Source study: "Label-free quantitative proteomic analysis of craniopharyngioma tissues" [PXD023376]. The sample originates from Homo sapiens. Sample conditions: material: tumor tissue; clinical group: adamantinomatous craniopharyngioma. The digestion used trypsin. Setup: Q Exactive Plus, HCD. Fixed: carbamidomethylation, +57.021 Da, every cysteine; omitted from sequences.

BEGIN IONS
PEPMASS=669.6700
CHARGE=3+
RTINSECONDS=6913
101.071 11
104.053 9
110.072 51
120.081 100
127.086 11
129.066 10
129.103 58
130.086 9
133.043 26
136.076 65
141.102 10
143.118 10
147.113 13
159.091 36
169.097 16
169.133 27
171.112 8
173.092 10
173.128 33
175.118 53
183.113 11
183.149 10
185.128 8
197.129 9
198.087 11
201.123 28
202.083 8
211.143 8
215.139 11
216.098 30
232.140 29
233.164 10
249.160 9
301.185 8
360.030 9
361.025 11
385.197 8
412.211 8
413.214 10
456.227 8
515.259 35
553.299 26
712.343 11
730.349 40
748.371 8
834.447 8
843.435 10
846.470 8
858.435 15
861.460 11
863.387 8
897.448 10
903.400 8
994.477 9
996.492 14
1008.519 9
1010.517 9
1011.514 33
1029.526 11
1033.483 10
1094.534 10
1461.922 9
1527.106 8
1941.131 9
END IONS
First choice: VGPDALPVSCPALNTPADGR
Reliability: fairly high, 90%
Modifications: only the fixed ones | Calculated mass: 2005.9891 Da | Precursor mass error: -0.5 ppm | Explained intensity: 31% | Bond coverage: 7 of 19 | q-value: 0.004 | Protein's organism: Homo sapiens | Residues the ladder does not order: V1-L6, P7-C10, P11-A12, N14-T15, P16-D18
Fragment matches:
129.103	a2
133.043	immonium C(cam)
175.118	y1
232.140	y2
413.214	y8-H2O++
515.259	y5
553.299	b6
712.343	y7-H2O
730.349	y7
843.435	y8
897.448	y9-NH3
996.492	b10
1011.514	y10